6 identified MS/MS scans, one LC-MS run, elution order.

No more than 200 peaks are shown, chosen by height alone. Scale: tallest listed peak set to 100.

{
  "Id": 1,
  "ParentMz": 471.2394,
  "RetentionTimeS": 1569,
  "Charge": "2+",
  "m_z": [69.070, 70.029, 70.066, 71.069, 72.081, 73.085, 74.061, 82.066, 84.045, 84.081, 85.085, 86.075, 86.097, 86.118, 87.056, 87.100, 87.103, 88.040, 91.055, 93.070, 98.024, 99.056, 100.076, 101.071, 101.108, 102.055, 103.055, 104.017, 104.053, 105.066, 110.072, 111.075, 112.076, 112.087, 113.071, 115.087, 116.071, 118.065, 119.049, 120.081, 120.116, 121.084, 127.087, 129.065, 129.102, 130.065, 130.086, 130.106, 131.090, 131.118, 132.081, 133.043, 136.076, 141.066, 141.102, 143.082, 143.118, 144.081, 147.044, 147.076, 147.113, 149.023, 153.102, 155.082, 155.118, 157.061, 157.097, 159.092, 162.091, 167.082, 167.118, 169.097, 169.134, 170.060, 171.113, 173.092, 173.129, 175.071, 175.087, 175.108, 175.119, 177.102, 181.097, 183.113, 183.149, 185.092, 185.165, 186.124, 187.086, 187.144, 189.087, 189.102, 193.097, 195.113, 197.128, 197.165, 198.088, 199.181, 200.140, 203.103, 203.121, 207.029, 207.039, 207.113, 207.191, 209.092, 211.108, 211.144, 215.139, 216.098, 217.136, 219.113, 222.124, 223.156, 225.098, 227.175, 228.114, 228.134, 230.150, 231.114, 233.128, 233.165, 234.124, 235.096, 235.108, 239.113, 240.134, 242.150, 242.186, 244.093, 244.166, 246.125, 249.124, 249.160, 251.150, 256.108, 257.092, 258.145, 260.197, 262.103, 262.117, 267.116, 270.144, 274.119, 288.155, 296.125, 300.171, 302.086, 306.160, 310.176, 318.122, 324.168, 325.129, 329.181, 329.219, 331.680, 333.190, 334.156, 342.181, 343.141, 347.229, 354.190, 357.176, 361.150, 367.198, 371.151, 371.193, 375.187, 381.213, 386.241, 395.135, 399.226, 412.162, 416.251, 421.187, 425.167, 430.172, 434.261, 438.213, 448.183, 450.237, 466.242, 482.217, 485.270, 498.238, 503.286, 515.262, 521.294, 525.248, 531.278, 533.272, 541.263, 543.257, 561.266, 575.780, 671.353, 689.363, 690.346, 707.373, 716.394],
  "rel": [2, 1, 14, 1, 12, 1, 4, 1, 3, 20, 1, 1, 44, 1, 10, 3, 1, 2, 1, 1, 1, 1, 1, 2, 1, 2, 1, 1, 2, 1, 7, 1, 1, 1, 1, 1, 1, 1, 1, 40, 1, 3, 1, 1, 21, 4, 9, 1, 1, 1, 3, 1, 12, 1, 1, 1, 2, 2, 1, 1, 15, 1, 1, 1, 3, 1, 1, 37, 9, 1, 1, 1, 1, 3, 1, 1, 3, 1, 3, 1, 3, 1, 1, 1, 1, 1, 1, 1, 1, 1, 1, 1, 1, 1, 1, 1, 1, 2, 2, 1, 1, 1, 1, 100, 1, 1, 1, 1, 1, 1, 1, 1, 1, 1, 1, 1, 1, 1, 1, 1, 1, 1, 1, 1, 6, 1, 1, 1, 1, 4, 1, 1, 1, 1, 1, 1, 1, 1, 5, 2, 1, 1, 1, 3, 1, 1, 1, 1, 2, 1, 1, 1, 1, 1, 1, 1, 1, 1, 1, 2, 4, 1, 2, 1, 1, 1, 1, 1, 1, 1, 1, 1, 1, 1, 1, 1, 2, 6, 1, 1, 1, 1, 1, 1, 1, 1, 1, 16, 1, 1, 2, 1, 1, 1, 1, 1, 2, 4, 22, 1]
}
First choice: SFWSSSLK
Est. probability: 99%
Chemical formula: C44H64N10O13; From protein: Mediator of RNA polymerase II transcription subunit 14 (PF3D7_0709300, Q8IBZ6); Measured neutral mass: 940.464 Da; Order taken from the database: S1-F2
Peak identities: 207.11 [a2]; 86.10 [imm L/I]; 120.08 [imm F]; 159.09 [imm W]; 707.37 [y6]; 129.10 [y1-H2O]; 84.08 [imm K-NH3]; 521.29 [y5]; 147.11 [y1]; 130.09 [y1-NH3]; 235.11 [b2]; 434.26 [y4]; 260.20 [y2]; 347.23 [y3]; 690.35 [y6-NH3]; 244.09 [internal SSS-H2O]; 274.12 [internal WS]; 87.10 [imm L/I+i]; 121.08 [imm F+i]; 689.36 [y6-H2O]; 262.10 [internal SSS]; 343.14 [internal WSS-H2O]; 306.16 [internal FW-CO]; 242.19 [y2-H2O]; 101.11 [imm K]; 130.11 [y1-H2O+i]; 503.29 [y5-H2O]; 375.19 [internal SSSL]; 334.16 [internal FW]; 270.14 [internal SSL-H2O]; 448.18 [internal WSSS]; 85.09 [imm K-NH3+i]; 175.07 [internal SS]; 416.25 [y4-H2O]; 246.13 [internal WS-CO]; 421.19 [b3]; 361.15 [internal WSS]; 329.22 [y3-H2O]; 157.06 [internal SS-H2O]; 256.11 [internal WS-H2O]; 288.16 [internal SSL]; 131.09 [y1-NH3+i]; 354.19 [y6^2]; 147.08 [internal SS-CO]

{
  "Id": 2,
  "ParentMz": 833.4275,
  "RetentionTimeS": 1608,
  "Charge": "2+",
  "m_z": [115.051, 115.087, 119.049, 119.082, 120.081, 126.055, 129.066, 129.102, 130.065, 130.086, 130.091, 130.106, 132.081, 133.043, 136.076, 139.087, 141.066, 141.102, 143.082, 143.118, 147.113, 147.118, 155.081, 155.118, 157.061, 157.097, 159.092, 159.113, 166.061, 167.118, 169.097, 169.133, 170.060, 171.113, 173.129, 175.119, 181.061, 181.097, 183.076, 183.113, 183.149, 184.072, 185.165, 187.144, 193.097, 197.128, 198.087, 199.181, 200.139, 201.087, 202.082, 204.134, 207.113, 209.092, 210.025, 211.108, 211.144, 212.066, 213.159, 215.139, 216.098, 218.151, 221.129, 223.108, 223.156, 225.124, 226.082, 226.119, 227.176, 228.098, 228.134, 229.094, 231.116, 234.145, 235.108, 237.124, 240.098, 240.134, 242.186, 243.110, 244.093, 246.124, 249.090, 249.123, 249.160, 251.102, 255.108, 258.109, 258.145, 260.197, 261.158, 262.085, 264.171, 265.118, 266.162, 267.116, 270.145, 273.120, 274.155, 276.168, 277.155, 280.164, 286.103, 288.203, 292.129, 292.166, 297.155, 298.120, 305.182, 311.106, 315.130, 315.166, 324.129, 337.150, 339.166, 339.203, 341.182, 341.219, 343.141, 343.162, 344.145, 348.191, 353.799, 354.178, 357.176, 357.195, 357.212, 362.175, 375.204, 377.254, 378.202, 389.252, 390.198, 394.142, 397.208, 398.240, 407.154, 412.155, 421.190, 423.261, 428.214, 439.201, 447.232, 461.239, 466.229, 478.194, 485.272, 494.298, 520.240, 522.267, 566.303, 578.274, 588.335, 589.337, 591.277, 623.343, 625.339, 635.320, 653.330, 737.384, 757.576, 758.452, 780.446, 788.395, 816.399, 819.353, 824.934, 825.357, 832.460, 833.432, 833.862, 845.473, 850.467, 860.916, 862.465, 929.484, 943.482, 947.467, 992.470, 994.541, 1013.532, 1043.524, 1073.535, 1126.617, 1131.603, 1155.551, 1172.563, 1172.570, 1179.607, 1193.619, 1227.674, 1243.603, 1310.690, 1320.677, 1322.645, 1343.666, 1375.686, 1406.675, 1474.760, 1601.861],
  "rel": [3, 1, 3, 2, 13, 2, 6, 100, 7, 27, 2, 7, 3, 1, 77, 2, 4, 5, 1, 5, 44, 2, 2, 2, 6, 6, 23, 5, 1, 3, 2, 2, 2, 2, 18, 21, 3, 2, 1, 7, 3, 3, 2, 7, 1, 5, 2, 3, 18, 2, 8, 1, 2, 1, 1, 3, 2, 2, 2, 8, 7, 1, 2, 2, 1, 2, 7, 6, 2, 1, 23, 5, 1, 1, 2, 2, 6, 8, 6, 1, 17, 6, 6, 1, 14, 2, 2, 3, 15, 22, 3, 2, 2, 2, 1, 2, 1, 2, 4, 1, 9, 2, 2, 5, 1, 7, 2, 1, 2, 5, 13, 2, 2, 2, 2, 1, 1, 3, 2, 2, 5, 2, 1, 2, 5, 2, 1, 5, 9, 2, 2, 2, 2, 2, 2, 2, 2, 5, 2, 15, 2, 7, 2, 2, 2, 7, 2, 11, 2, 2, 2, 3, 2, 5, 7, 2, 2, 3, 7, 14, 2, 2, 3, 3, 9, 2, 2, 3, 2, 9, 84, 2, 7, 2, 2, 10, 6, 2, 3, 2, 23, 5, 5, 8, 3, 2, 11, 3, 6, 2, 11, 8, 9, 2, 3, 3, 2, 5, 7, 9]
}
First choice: KYM[+15.9949]TIYINEAYIK
Est. probability: 99%
Chemical formula: C78H120N16O22S; From protein: High molecular weight rhoptry protein 2 (RhopH2, C0H571); Measured neutral mass: 1664.840 Da; Order taken from the database: K1-Y2
Peak identities: 129.10 [y1-H2O]; 136.08 [imm Y]; 147.11 [y1]; 130.09 [y1-NH3]; 1013.53 [y8]; 260.20 [y2]; 423.26 [y3]; 737.38 [y6]; 315.13 [internal NEA]; 1172.56 [b9]; 494.30 [y4]; 1227.67 [y10]; 929.48 [b7]; 816.40 [b6]; 833.43 [prec^2]; 375.20 [b3-CH4SO]; 1243.60 [b10]; 1126.62 [y9]; 850.47 [y7]; 478.19 [internal NEAY]; 292.17 [b2]; 653.33 [b5]; 439.20 [b3]; 242.19 [y2-H2O]; 1179.61 [b10-CH4SO]; 1043.52 [b8]; 1406.68 [b11]; 362.18 [internal M[+15.9949]TI]; 589.34 [b5-CH4SO]; 357.18 [internal INE]; 412.16 [internal YM[+15.9949]T]; 274.16 [b2-H2O]; 635.32 [b5-H2O]; 578.27 [b9-NH3^2]; 522.27 [b8^2]; 1155.55 [b9-NH3]; 625.34 [a5]; 394.14 [internal YM[+15.9949]T-H2O]; 264.17 [a2]; 428.21 [internal INEA]; 421.19 [b3-H2O]; 623.34 [y5]; 520.24 [internal YINE]; 339.17 [internal INE-H2O]; 348.19 [internal AYI]; 378.20 [internal TIY]

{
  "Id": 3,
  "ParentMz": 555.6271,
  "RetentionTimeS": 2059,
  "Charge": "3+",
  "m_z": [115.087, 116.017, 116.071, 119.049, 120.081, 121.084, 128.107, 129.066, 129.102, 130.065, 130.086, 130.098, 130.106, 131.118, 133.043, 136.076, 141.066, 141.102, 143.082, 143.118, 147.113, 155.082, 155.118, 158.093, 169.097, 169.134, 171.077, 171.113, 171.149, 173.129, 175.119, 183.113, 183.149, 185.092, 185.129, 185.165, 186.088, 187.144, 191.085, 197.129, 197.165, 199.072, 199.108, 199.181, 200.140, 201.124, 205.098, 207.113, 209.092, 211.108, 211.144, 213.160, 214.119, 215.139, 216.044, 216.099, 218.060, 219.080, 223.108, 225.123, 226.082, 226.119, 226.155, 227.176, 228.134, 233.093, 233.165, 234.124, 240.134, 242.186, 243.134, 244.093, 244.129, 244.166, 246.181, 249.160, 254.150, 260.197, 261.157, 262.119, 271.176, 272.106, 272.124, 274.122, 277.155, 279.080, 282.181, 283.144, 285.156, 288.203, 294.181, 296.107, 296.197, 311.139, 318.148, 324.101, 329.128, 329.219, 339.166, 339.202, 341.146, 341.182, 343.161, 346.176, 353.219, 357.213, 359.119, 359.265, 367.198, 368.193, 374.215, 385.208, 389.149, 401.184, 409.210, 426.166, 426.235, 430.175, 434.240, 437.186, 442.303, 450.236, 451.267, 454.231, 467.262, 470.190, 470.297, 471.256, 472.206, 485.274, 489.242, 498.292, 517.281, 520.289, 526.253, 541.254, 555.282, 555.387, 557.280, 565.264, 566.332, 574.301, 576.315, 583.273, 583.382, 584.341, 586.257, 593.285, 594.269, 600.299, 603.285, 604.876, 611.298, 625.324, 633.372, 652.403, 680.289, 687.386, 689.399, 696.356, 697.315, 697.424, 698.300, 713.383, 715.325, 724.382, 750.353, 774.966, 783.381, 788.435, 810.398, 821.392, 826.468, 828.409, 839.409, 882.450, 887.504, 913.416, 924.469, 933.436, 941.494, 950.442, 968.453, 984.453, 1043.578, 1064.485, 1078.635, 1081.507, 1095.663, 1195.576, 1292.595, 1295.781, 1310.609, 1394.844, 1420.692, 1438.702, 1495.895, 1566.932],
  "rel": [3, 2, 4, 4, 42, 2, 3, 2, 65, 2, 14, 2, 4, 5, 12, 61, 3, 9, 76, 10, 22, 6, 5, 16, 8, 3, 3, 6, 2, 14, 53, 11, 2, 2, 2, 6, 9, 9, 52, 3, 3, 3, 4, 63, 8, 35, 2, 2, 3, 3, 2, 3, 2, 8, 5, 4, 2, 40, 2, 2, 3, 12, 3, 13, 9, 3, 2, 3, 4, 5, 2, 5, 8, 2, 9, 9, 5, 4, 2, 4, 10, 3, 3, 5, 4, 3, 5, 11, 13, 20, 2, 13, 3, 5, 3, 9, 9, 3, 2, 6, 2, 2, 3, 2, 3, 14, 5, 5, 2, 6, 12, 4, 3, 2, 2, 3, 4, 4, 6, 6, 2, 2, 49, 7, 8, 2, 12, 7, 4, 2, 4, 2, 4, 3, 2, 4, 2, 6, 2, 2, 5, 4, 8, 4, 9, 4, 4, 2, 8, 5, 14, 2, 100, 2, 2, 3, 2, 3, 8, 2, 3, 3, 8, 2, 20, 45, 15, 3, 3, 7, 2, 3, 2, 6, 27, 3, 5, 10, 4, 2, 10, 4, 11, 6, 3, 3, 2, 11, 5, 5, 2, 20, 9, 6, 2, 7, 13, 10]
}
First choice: LIKDINEDLC[+57.0215]YLR
Est. probability: 99%
Chemical formula: C73H121N19O23S; From protein: Uncharacterized protein (PF3D7_0707200, C0H4L9); Measured neutral mass: 1663.859 Da; Order taken from the database: none
Peak identities: 611.30 [y4]; 199.18 [a2]; 136.08 [imm Y]; 175.12 [y1]; 451.27 [y3]; 724.38 [y5]; 839.41 [y6]; 288.20 [y2]; 158.09 [y1-NH3]; 357.21 [internal IKD]; 227.18 [b2]; 133.04 [imm C(cam)]; 470.30 [b4]; 968.45 [y7]; 941.49 [b8]; 271.18 [y2-NH3]; 1310.61 [y10]; 583.38 [b5]; 594.27 [y4-NH3]; 1438.70 [y11]; 471.26 [internal KDIN]; 434.24 [y3-NH3]; 555.39 [a5]; 437.19 [internal LC[+57.0215]Y]; 1195.58 [y9]; 359.12 [internal NED]; 950.44 [y7-H2O]; 472.21 [internal DINE]; 924.47 [b8-NH3]; 1064.49 [y8-H2O]; 821.39 [y6-H2O]; 697.42 [b6]; 343.16 [internal DIN]; 169.13 [b3-H2O^2]; 389.15 [internal DLC[+57.0215]]; 442.30 [a4]; 1292.60 [y10-H2O]; 593.29 [y4-H2O]; 1420.69 [y11-H2O]; 826.47 [b7]

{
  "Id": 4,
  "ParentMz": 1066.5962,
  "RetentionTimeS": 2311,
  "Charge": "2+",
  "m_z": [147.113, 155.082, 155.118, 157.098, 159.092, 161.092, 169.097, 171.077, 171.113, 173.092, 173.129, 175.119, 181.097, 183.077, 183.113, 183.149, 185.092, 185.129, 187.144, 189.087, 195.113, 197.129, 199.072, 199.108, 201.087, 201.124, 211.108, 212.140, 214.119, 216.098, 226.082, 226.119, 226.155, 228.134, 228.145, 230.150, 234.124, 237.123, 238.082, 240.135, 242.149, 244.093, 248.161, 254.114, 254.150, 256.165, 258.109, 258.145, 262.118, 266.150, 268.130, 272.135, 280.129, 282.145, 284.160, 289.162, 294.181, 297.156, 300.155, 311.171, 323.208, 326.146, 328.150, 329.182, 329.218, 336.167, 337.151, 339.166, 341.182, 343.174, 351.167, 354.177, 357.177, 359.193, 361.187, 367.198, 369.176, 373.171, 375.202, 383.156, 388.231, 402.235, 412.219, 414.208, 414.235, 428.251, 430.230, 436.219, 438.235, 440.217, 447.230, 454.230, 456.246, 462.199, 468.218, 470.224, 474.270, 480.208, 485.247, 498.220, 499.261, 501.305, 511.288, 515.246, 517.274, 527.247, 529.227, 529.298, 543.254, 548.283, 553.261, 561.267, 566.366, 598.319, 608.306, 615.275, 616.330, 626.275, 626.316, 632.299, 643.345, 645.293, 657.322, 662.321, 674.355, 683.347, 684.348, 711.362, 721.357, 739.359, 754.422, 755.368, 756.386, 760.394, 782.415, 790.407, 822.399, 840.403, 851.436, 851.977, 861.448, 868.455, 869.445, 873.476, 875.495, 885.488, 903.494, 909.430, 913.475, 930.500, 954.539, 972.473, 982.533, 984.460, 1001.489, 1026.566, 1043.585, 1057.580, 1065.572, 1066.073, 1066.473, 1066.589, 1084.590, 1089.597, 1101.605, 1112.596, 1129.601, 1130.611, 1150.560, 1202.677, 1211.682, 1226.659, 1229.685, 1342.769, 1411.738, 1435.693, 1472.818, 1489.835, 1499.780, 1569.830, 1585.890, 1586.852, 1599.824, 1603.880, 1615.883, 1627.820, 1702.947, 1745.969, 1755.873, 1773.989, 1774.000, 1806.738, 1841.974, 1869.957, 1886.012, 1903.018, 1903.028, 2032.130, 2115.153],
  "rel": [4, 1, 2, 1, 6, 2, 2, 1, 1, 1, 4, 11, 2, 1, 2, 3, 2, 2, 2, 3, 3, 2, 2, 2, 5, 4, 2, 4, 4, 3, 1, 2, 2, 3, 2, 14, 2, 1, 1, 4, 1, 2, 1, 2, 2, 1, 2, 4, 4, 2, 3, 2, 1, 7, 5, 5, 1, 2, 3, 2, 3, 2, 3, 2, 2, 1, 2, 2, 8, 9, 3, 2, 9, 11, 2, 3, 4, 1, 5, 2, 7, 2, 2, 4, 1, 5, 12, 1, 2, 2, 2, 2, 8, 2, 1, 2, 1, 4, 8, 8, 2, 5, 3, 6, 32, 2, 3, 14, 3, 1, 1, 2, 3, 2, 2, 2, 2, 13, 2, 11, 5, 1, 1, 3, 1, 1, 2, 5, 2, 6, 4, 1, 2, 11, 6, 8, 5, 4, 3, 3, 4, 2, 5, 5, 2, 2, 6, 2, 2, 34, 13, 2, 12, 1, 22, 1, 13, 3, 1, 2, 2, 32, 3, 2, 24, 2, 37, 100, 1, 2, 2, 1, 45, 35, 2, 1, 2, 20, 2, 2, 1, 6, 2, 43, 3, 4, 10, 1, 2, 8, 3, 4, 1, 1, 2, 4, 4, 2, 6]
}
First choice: TKEAVNFLVSLGLKDEVNR
Est. probability: 90%
Chemical formula: C94H158N26O30; From protein: Large ribosomal subunit protein uL4 (PF3D7_0507100, Q8I431); Measured neutral mass: 2131.178 Da; Order taken from the database: T1-K2
Peak identities: 1130.61 [y10]; 1229.69 [y11]; 1603.88 [y14]; 1342.77 [y12]; 930.50 [y8]; 517.27 [y4]; 1066.59 [prec^2]; 1489.84 [y13]; 230.15 [b2]; 529.30 [b5]; 1043.59 [y9]; 430.23 [b4]; 359.19 [b3]; 632.30 [y5]; 760.39 [y6]; 175.12 [y1]; 1702.95 [y15]; 1773.99 [y16]; 341.18 [b3-H2O]; 790.41 [b7]; 388.23 [y3]; 282.15 [internal EAV-H2O]; 903.49 [b8]; 1586.85 [y14-NH3]; 501.31 [a5]; 428.25 [internal KEAV]; 873.48 [y7]; 289.16 [y2]; 643.35 [b6]; 375.20 [internal NFL]; 201.09 [internal EA]; 201.12 [internal SL]; 240.14 [internal KE-H2O]; 214.12 [internal VN]; 262.12 [internal NF]; 258.15 [internal KE]; 212.14 [b2-H2O]; 173.13 [internal SL-CO]; 1903.03 [y17]; 300.16 [internal EAV]; 511.29 [b5-H2O]; 1057.58 [prec-H2O^2]; 851.98 [y15^2]; 1112.60 [y10-H2O]; 272.14 [y2-NH3]; 875.50 [a8]; 183.11 [internal SL-H2O]; 234.12 [internal NF-CO]; 1886.01 [y17-NH3]; 1202.68 [b11]; 1472.82 [y13-NH3]; 361.19 [internal VNF]; 1211.68 [y11-H2O]; 402.24 [a4]; 412.22 [b4-H2O]; 1089.60 [b10]; 626.32 [b6-NH3]; 913.48 [y8-NH3]; 499.26 [y4-H2O]; 329.18 [internal KEA]; 311.17 [internal KEA-H2O]; 885.49 [b8-H2O]; 615.28 [y5-NH3]; 414.24 [internal GLKD]; 183.08 [internal EA-H2O]; 1026.57 [y9-NH3]; 173.09 [internal EA-CO]; 373.17 [internal KDE]; 474.27 [internal VNFL]; 171.11 [internal AV]

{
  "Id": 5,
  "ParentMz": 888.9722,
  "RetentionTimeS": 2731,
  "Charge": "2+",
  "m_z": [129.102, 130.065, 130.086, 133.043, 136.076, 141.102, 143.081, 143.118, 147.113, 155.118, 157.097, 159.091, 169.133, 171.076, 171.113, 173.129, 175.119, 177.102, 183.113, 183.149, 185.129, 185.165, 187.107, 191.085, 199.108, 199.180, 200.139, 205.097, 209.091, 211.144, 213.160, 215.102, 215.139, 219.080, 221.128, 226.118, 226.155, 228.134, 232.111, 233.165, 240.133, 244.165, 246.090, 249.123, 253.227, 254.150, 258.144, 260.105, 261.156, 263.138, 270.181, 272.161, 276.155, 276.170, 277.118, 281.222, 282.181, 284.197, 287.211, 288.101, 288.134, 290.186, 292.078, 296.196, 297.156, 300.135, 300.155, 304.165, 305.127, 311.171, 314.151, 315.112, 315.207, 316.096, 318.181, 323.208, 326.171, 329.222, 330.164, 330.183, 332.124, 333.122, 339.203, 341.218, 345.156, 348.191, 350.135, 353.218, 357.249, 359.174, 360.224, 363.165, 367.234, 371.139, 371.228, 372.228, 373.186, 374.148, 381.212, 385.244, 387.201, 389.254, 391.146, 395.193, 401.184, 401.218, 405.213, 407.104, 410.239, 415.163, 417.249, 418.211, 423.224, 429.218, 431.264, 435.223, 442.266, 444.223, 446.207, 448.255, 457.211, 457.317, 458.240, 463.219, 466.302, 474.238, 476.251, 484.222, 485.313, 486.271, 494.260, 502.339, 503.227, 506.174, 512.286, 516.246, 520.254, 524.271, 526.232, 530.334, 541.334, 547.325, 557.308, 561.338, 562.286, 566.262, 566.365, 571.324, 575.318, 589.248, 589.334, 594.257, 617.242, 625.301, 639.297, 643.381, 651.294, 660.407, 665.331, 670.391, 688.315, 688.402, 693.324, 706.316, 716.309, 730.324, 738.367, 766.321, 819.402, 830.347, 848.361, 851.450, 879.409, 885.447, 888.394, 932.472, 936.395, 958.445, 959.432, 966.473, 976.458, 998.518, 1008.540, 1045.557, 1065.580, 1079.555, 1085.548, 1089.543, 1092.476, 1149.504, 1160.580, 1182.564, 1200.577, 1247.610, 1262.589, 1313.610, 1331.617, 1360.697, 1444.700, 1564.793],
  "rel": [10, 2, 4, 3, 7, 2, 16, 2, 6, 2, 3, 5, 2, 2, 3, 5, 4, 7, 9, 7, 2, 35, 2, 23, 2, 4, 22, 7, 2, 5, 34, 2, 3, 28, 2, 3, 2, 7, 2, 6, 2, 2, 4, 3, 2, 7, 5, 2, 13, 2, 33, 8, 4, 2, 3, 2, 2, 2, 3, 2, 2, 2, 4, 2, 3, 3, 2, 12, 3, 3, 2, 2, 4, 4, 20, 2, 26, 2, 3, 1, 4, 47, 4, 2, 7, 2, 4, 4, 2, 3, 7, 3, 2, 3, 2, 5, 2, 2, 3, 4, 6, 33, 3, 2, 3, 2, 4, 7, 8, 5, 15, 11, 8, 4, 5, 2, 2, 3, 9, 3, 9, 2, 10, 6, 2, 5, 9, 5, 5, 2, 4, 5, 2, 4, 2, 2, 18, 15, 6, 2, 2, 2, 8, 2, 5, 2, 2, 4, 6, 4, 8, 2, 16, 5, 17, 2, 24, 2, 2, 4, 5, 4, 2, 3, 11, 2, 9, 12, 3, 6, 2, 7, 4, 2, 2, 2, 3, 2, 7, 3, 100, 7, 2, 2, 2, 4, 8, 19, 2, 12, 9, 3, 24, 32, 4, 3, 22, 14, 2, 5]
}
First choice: LVGFISAIPIDMC[+57.0215]VNK
Est. probability: 99%
Chemical formula: C80H133N19O22S2; From protein: Glycylpeptide N-tetradecanoyltransferase (NMT, Q8ILW6); Measured neutral mass: 1775.930 Da; Order taken from the database: L1-V2
Peak identities: 976.46 [y8]; 185.17 [a2]; 213.16 [b2]; 270.18 [b3]; 389.25 [a4]; 1247.61 [y11]; 326.17 [internal PID]; 651.29 [y5]; 318.18 [internal GFI]; 1089.54 [y9]; 520.25 [y4]; 617.24 [internal PIDMC[+57.0215]]; 417.25 [b4]; 1360.70 [y12]; 261.16 [y2]; 304.17 [internal VGF]; 766.32 [y6]; 716.31 [internal PIDMC[+57.0215]V]; 129.10 [y1-H2O]; 1160.58 [y10]; 457.21 [internal PIDM]; 272.16 [internal ISA]; 254.15 [internal ISA-H2O]; 959.43 [y8-NH3]; 407.10 [internal DMC[+57.0215]]; 360.22 [y3]; 147.11 [y1]; 502.34 [a5]; 1564.79 [y14]; 405.21 [internal GFIS]; 688.40 [b7]; 670.39 [b7-H2O]; 130.09 [y1-NH3]; 879.41 [y7]; 506.17 [internal DMC[+57.0215]V]; 385.24 [internal ISAI]; 133.04 [imm C(cam)]; 391.15 [internal MC[+57.0215]V]; 282.18 [internal AIP]; 958.45 [y8-H2O]; 530.33 [b5]; 348.19 [internal FIS]; 503.23 [y4-NH3]; 660.41 [a7]; 374.15 [internal C[+57.0215]VN]; 330.18 [internal FIS-H2O]

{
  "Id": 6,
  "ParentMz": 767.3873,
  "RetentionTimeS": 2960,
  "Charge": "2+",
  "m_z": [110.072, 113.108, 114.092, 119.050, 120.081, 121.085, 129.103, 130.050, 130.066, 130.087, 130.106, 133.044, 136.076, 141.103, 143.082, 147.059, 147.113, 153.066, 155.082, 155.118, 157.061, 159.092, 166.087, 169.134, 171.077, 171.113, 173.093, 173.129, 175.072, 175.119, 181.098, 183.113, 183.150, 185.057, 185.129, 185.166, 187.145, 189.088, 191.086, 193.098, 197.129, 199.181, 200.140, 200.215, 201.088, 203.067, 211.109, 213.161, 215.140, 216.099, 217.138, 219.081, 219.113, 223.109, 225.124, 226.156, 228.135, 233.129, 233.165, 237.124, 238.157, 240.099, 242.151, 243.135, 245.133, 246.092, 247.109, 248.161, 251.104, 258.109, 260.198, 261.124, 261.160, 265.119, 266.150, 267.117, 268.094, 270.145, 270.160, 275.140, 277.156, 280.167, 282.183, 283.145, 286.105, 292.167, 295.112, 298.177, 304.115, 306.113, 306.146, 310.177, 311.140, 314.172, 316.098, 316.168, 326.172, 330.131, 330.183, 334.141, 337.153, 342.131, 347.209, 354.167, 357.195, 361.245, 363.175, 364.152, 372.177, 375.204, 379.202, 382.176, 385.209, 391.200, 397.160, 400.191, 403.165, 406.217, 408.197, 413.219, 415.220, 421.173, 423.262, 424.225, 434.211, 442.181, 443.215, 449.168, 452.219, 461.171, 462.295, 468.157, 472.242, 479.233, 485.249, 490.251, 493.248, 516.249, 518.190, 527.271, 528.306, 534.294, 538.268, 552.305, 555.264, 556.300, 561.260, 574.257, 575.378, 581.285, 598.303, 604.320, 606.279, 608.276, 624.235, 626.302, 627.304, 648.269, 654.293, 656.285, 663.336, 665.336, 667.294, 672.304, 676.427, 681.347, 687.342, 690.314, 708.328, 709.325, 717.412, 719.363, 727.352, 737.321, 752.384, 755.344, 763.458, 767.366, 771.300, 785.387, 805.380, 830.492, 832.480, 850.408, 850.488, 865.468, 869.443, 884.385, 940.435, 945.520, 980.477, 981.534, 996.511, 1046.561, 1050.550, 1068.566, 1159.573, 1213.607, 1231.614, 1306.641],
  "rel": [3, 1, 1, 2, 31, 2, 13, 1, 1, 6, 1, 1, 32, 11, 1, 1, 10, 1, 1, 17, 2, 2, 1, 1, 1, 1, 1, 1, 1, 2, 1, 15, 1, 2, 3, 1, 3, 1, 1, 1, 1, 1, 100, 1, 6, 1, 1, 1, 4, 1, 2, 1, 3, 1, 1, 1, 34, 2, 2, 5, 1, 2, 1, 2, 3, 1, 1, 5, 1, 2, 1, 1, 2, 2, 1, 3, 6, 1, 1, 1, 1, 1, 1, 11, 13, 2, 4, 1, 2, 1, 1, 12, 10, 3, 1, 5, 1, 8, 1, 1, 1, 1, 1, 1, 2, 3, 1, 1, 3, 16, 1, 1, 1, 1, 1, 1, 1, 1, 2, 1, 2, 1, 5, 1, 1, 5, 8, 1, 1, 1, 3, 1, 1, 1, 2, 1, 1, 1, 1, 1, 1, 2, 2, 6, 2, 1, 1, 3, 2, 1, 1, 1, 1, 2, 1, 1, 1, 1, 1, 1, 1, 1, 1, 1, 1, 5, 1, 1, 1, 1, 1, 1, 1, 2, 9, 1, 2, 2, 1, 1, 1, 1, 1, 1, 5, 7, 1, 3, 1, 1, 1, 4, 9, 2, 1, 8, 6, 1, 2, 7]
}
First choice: NIFYMLAEEIYK
Est. probability: 99%
Chemical formula: C73H108N14O20S; From protein: Ras-related protein Rab-5A (PF3D7_0211200, O96193); Measured neutral mass: 1532.760 Da; Order taken from the database: N1-I2
Peak identities: 200.14 [a2]; 228.14 [b2]; 136.08 [imm Y]; 120.08 [imm F]; 375.20 [b3]; 129.10 [y1-H2O]; 310.18 [y2]; 283.15 [internal FY-CO]; 311.14 [internal FY]; 147.11 [y1]; 752.38 [y6]; 996.51 [y8]; 330.13 [internal AEE]; 443.22 [internal LAEE]; 1306.64 [y10]; 865.47 [y7]; 201.09 [internal AE]; 1159.57 [y9]; 130.09 [y1-NH3]; 552.31 [y4]; 681.35 [y5]; 316.17 [internal MLA]; 423.26 [y3]; 442.18 [internal FYM]; 215.14 [internal EI-CO]; 295.11 [internal YM]; 245.13 [internal ML]; 185.13 [internal LA]; 372.18 [internal EEI]; 314.17 [internal LAE]; 267.12 [internal YM-CO]; 233.17 [internal IF-CO]; 408.20 [internal YML]; 217.14 [internal ML-CO]; 121.09 [imm F+i]; 357.20 [b3-H2O]; 243.14 [internal EI]; 538.27 [b4]; 292.17 [y2-H2O]; 555.26 [internal IFYM]; 261.16 [internal IF]; 534.29 [y4-H2O]; 173.09 [internal AE-CO]; 211.11 [b2-NH3]; 277.16 [internal IY]; 347.21 [a3]; 424.23 [internal IFY]; 479.23 [internal YMLA]; 354.17 [internal EEI-H2O]; 490.25 [y8-NH3^2]; 225.12 [internal EI-H2O]; 663.34 [y5-H2O]
Likely interfering peptide: DSTYSMSSTLTLTK, charge 2, m/z 767.87; its peaks: 203.07 [b2]; 248.16 [y2]; 304.12 [b3]; 361.25 [y3]; 462.30 [y4]; 575.38 [y5]; 676.43 [y6]; 763.46 [y7]; 850.49 [y8]; 981.53 [y9]; 1068.57 [y10]

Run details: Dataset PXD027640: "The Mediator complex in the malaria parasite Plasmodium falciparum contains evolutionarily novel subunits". The sample material stems from Plasmodium falciparum 3D7. Experimental condition: strain: 3D7; genotype: PfMed31 HA-tagged; treatment: bait: PfMed31-HA. The protease used was trypsin. Spectra from Q Exactive.